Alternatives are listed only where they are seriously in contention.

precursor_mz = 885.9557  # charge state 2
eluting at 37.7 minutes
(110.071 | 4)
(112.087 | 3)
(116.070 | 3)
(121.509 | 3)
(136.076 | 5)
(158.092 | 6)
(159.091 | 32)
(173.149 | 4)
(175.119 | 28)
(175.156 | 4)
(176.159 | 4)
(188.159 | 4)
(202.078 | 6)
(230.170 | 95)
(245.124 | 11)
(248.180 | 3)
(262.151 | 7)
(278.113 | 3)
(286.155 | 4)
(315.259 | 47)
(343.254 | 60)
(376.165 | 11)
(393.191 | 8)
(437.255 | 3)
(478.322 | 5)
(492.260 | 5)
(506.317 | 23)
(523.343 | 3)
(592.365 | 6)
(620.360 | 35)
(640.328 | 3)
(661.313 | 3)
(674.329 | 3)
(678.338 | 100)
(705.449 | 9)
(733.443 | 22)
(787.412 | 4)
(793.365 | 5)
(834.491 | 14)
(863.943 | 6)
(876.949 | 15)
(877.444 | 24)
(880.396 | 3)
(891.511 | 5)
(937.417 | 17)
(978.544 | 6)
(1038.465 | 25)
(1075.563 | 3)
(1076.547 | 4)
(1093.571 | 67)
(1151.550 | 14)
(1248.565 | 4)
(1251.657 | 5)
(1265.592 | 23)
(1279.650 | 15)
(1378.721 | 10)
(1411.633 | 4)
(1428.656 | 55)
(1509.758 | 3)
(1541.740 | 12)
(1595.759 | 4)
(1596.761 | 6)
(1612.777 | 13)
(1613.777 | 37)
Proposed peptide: (tmt)-IYNLTGSDWVMSR, 0.99
Mass error: -0.3 ppm | Measured neutral mass: 1769.897 Da
Fragment ions: y1 = 175.119, y2 = 262.151, y3 = 393.191, y4 = 492.260, y5 = 678.338, y6 = 793.365, y7 = 880.396, y8 = 937.417, y9 = 1038.465, y10 = 1151.550, y11 = 1265.592, y12 = 1428.656, b1 = 343.254, b2 = 506.317, b3 = 620.360, b4 = 733.443, b5 = 834.491, b6 = 891.511, b7 = 978.544, b8 = 1093.571, b9 = 1279.650, b10 = 1378.721, b11 = 1509.758, y1-NH3 = 158.092, y2-NH3 = 245.124, y3-NH3 = 376.165, y5-NH3 = 661.313, y11-NH3 = 1248.565, y12-NH3 = 1411.633, b8-H2O = 1075.563, b8-NH3 = 1076.547, a1 = 315.259, a2 = 478.322, a3 = 592.365, a4 = 705.449, a9 = 1251.657, precursor-H2O++ = 876.949, precursor-NH3++ = 877.444, int(YN) = 278.113, int(WV) = 286.155, imm R-NH3 = 112.087, imm Y = 136.076, imm W = 159.091, intact tag = 230.170

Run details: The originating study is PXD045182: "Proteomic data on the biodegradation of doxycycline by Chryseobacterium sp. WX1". The sample was prepared from Chryseobacterium sp. P567. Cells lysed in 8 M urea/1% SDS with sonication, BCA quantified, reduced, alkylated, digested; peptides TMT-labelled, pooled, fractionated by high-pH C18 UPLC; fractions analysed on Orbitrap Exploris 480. enzyme=trypsin. Recorded with HCD fragmentation (instrument: Orbitrap Exploris 480).